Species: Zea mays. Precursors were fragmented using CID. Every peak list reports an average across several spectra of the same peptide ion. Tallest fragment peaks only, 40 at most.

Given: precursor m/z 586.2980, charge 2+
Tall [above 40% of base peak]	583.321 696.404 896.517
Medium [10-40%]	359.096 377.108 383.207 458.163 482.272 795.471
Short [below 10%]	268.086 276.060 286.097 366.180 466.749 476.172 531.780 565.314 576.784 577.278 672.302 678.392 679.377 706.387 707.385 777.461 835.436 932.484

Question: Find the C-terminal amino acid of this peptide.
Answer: The residue is arginine (R).

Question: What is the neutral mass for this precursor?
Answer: 1170.581 Da, obtained as 2 × (m/z − 1.00728).

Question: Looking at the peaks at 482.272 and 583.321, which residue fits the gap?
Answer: The gap equals 101.049 and corresponds to threonine (T), which has a residue mass of 101.048.

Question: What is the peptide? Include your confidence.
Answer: DC(cam)TVITVAHR, confident

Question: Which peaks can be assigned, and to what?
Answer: y3 at 383.207 | y4 at 482.272 | y5 at 583.321 | y6 at 696.404 | y7 at 795.471 | y8 at 896.517 | b2 at 276.060 | b3 at 377.108 | b4 at 476.172 | y3-NH3 at 366.180 | y5-H2O at 565.314 | y6-H2O at 678.392 | y6-NH3 at 679.377 | y7-H2O at 777.461 | b3-H2O at 359.096 | b4-H2O at 458.163 | precursor-H2O(2+) at 577.278

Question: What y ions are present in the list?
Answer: y3, y4, y5, y6, y7 and y8.